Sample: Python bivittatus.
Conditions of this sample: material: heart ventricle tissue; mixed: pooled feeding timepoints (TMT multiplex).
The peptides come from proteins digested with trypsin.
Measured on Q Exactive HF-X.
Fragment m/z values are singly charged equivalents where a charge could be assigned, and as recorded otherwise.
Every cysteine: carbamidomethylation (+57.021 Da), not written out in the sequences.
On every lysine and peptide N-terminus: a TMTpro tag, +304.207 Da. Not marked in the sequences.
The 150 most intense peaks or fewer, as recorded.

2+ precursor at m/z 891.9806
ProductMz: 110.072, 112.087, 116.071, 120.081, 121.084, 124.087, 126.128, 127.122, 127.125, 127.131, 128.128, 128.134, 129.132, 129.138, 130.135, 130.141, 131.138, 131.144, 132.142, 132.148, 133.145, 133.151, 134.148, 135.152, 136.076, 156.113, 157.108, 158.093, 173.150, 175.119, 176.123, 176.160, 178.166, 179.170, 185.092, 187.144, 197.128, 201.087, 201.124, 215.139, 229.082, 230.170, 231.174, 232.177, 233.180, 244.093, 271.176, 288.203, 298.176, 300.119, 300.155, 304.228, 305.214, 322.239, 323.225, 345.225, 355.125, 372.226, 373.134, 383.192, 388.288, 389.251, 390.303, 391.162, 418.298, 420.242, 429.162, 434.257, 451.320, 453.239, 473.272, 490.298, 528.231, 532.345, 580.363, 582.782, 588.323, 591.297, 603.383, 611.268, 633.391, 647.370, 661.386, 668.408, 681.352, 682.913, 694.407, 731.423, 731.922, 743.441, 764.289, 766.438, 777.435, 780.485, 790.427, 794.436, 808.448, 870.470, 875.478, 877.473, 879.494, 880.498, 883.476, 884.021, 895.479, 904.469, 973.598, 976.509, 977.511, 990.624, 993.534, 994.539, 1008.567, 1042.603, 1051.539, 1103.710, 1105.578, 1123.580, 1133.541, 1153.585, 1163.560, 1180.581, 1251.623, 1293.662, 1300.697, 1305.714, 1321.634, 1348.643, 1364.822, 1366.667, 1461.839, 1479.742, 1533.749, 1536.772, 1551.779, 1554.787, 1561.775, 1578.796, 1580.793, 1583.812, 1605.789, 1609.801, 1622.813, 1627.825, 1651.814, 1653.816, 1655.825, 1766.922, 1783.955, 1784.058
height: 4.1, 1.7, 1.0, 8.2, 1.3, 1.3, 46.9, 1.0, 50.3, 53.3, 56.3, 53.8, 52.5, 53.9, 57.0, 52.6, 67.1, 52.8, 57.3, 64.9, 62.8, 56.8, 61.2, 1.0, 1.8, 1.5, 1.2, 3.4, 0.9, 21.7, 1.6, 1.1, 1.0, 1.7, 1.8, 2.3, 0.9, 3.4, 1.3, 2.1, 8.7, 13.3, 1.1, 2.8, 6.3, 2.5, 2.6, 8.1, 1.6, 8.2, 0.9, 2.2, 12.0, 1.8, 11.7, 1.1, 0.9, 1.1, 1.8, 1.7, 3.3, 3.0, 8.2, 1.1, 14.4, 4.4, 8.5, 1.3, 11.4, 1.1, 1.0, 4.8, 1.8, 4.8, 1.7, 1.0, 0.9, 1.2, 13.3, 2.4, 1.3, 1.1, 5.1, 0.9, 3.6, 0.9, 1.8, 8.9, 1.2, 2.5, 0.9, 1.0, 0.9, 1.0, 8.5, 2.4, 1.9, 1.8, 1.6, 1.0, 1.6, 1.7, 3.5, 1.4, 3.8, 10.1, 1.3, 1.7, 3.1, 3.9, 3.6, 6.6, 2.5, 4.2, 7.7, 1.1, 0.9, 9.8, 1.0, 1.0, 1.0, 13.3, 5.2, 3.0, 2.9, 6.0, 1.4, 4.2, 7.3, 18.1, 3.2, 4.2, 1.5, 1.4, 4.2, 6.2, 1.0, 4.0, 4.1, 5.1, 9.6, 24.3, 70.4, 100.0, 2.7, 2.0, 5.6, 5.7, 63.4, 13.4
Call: LNEENFEITTLR 0.99
Elemental formula: C72[13C]7H128N18[15N]2O26; Monoisotopic mass: 1781.9484 Da; Error: -1.0 ppm; Matched intensity: 66%; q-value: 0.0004; Species: Python bivittatus
Ion assignments:
131.138: reporter
132.148: reporter
133.145: reporter
134.148: reporter
132.142: reporter
130.135: reporter
133.151: reporter
128.128: reporter
129.138: reporter
128.134: reporter
127.131: reporter
131.144: reporter
130.141: reporter
129.132: reporter
127.125: reporter
126.128: reporter
175.119: y1
418.298: b1
603.383: y5
1180.581: b7
305.214: whole tag
904.469: b5
790.427: b4
120.081: imm(F)
390.303: a1
288.203: y2
1051.539: b6
1251.623: y10
661.386: b3
490.298: y4
532.345: b2
1348.643: y11-NH3
993.534: y8
883.476: precursor-NH3^2
158.093: y1-NH3
1293.662: b8
389.251: y3
271.176: y2-NH3
373.134: internal-NEE
880.498: y7 M+1
112.087: imm(R-NH3)
976.509: y8-NH3
176.123: y1 M+1
879.494: y7
633.391: a3
121.084: imm(F) M+1
157.108: y1-H2O
391.162: internal-ENF
372.226: y3-NH3
135.152: reporter
1163.560: b7-NH3
127.122: reporter
473.272: y4-NH3
355.125: internal-NEE-H2O